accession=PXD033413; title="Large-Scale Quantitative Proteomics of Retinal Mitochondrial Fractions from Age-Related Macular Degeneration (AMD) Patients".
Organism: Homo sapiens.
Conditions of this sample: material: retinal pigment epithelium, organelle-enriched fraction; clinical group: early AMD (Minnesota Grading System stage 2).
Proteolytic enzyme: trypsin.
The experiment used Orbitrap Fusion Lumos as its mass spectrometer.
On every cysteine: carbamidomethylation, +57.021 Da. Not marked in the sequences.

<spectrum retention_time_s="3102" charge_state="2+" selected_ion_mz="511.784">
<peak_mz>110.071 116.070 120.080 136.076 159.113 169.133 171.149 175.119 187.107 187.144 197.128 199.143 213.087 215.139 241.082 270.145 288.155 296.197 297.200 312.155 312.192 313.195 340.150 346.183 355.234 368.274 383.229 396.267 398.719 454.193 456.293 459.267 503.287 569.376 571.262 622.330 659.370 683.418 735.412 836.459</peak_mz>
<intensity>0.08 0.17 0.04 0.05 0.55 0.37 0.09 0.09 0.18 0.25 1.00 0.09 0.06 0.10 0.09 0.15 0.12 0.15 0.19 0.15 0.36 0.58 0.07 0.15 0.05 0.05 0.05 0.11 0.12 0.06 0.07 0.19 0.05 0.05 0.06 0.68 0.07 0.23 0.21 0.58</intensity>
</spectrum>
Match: SVTIYLGNR
Reliability: 99%
Modifications: none
Calculated mass: 1021.5556 Da
Intensity explained: 40%
Bonds covered: 6 of 8
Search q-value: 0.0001
Source protein: S-arrestin (SAG, P10523)
Position in protein: 25-33
Marked peaks:
  622.330 y5
  836.459 y7
  159.113 a2
  735.412 y6
  459.267 y4
  187.107 b2
  270.145 b3-H2O
  346.183 y3
  288.155 b3
  175.119 y1
  659.370 b6-H2O
  383.229 b4-H2O
  136.076 imm Y